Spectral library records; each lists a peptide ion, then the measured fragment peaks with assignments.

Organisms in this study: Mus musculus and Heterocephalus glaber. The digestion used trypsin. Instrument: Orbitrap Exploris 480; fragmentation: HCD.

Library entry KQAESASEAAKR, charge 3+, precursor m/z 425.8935
129.102  52
155.082  8
172.109  5 "int QA-CO"
173.093  8 "int AE-CO"
175.119  33 "y1"
187.630  5 "y3++"
189.087  9 "int ES-CO"
199.072  8 "int ES-H2O"
200.103  7 "int QA"
201.087  8 "int AE"
217.082  12 "int ES"
223.148  17 "y4++"
227.944  20
239.150  6 "b2-H2O"
240.134  11 "b2-NH3"
270.110  6 "int AES-H2O"
278.664  14 "y5-H2O++"
287.668  4 "y5++"
288.119  7 "int AES"
303.214  17 "y2"
329.144  5 "int QAE"
331.186  20 "y6++"
357.224  5 "y3-NH3"
366.705  8 "y7++"
374.251  44 "y3"
381.140  6
401.213  5 "y8-H2O++"
410.218  16 "y8++"
414.216  5
414.545  4
420.218  18 "p-NH3+++"
428.258  6 "y4-NH3"
445.288  100 "y4"
452.175  5
456.727  5
457.240  10 "b4"
465.736  10 "y9-H2O++"
474.741  9 "y9++"
501.253  4 "y10-H2O++"
509.238  7
510.259  18 "y10++"
526.262  12 "b5-H2O"
527.255  10
544.272  24 "b5"
556.320  12 "y5-H2O"
556.771  8
565.283  26 "y11-H2O++"
574.333  55 "y5"
580.276  5
597.295  5 "b6-H2O"
598.286  8 "b6-NH3"
615.309  26 "b6"
643.353  10 "y6-H2O"
661.363  83 "y6"
667.311  6
684.335  11 "b7-H2O"
685.326  7 "b7-NH3"
702.341  16 "b7"
732.403  19 "y7"
819.429  39 "y8"
831.389  9 "b8"
930.454  5 "y9-H2O"
948.472  17 "y9"
1019.523  5 "y10"
Estimated confidence: 99%

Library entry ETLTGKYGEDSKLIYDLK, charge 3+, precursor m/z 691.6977
129.102  65 "y1-H2O"
130.086  17 "y1-NH3"
136.076  13 "Imm-Y"
140.070  12
145.097  11
147.113  23 "y1"
175.119  22
185.093  15
186.124  11
187.144  15
199.109  10
203.105  11 "a2"
213.088  20 "b2-H2O"
227.944  100
231.099  13 "b2"
240.134  14
260.198  58 "y2"
268.130  15
272.171  18
286.141  29
326.171  13 "b3-H2O"
354.214  18
371.240  34
383.157  20
427.211  10 "b4-H2O"
442.273  33
454.195  17
525.227  10
528.278  12
538.293  12 "y4"
599.302  11
605.341  21
606.344  36
651.371  23 "y5"
682.328  13
702.848  11 "b13-H2O++"
722.379  10 "y12++"
725.433  17
764.459  30 "y6"
768.397  14 "b14++"
769.411  30
814.936  12 "y14++"
839.415  17
855.432  27
856.442  72 "y15-H2O++"
865.461  33 "y15++"
865.950  13
892.437  14
909.465  21
910.468  25
922.507  13
926.471  12
927.480  26
928.481  31
966.460  12
980.508  18
981.491  23
995.463  18
996.435  10
999.499  10
1094.524  12 "b10"
1095.534  16 "b10 M+1"
1096.515  60
1280.666  15 "y11"
Estimated confidence: 99%

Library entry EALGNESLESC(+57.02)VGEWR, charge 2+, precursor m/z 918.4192
129.103  14
133.816  9
134.724  9
136.076  12
144.262  9
150.379  10
169.501  10
175.119  12 "y1"
201.088  15 "b2"
224.139  12
227.926  78
227.959  100
244.095  10
276.533  9
361.200  16 "y2"
389.185  11
441.174  10
505.694  10
547.261  16 "y4"
562.290  10
571.329  10
649.903  12
893.398  36 "y7"
1022.442  54 "y8"
1135.519  22 "y9"
1207.358  10
1222.546  37 "y10"
1223.572  23
1522.695  16
Estimated confidence: 99%

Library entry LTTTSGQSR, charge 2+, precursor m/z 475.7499
110.072  20
187.145  17 "a2"
197.128  12 "b2-H2O"
215.139  13 "b2"
227.939  100
401.196  37
447.230  12 "y4"
534.263  38 "y5"
542.654  12
635.309  65 "y6"
736.359  91 "y7"
837.413  31 "y8"
Estimated confidence: 99%